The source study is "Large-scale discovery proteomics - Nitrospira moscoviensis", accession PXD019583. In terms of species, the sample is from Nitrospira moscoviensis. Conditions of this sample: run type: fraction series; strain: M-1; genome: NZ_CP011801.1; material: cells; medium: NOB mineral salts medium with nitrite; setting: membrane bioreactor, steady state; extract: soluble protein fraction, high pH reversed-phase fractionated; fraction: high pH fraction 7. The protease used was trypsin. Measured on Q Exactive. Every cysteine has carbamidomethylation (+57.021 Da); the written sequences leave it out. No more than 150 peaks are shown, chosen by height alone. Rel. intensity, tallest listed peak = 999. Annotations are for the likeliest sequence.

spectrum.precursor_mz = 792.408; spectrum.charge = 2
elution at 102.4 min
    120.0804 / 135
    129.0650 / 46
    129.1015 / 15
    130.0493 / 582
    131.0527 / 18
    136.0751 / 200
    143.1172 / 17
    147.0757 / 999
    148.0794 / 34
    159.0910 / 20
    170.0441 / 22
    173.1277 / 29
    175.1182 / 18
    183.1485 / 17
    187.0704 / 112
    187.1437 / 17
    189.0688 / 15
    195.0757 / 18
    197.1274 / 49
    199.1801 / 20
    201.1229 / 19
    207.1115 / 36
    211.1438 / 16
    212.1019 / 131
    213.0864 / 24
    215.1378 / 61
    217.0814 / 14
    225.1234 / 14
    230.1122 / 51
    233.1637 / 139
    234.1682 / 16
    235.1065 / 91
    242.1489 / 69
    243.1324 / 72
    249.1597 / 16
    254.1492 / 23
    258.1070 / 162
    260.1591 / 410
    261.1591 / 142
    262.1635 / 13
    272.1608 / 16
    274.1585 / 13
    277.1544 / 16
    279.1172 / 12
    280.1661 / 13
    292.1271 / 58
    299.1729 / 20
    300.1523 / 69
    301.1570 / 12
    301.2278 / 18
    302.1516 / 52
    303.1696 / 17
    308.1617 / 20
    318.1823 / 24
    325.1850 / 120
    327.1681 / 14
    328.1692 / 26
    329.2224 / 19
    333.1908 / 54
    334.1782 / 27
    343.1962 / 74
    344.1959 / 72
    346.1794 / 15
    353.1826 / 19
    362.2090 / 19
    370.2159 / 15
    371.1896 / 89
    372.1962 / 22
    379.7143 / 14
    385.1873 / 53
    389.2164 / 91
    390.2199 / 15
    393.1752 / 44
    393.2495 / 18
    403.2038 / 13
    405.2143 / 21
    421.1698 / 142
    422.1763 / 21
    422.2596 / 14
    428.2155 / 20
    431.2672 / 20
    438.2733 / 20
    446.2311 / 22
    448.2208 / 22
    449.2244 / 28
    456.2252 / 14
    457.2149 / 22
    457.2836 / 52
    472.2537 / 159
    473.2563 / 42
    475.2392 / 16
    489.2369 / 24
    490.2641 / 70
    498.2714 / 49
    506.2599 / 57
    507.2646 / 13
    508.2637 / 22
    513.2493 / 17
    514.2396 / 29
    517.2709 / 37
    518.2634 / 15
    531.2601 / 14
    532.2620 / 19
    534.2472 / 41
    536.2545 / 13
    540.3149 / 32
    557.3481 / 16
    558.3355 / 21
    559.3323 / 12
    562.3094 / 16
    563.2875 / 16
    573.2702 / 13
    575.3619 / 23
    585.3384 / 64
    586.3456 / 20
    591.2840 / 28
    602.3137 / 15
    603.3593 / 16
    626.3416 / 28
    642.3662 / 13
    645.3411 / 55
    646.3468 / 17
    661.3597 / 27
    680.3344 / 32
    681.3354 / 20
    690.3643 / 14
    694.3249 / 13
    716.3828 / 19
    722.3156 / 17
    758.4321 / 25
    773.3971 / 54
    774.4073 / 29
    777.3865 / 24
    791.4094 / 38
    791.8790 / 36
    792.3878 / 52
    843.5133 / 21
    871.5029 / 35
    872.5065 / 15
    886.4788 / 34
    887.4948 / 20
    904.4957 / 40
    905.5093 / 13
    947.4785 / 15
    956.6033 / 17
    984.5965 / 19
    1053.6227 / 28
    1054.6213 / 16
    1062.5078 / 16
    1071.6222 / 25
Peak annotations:
147.0757 y1
260.1591 y2
446.2311 y4
680.3344 y6
261.1591 b2
389.2164 b3
490.2641 b4
603.3593 b5
904.4957 b8
129.0650 y1-H2O
130.0493 y1-NH3
242.1489 y2-H2O
243.1324 y2-NH3
371.1896 y3-H2O
428.2155 y4-H2O
472.2537 b4-H2O
585.3384 b5-H2O
716.3828 b6-H2O
773.3971 b7-H2O
886.4788 b8-H2O
233.1637 a2
187.0704 int(GE)
187.1437 int(TI-CO)
189.0688 int(MG)
197.1274 int(TI-H2O)
207.1115 int(YA-CO)
212.1019 int(QT-H2O)
215.1378 int(TI)
230.1122 int(QT)
235.1065 int(YA)
249.1597 int(IY-CO)
258.1070 int(AGE)
277.1544 int(IY)
292.1271 int(YAG)
300.1523 int(GEI)
302.1516 int(IMG)
325.1850 int(LQT-H2O)
328.1692 int(TIM-H2O)
334.1782 int(GIY)
343.1962 int(LQT)
346.1794 int(TIM)
405.2143 int(GIYA)
421.1698 int(YAGE)
120.0804 F immonium
136.0751 Y immonium
131.0527 y1-NH3 isotope
148.0794 y1 isotope
234.1682 a2 isotope
262.1635 b2 isotope
301.1570 int(GEI) isotope
372.1962 y3-H2O isotope
390.2199 b3 isotope
422.1763 int(YAGE) isotope
473.2563 b4-H2O isotope
586.3456 b5-H2O isotope
681.3354 y6 isotope
774.4073 b7-H2O isotope
Peptide: FLQTIMGIYAGEIQ
Match confidence: near certain
Modifications: none
Formula: C73H114N16O21S
Calculated mass: 1582.8065 Da
Share of listed intensity explained: 71%
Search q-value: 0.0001
Protein's organism: Nitrospira moscoviensis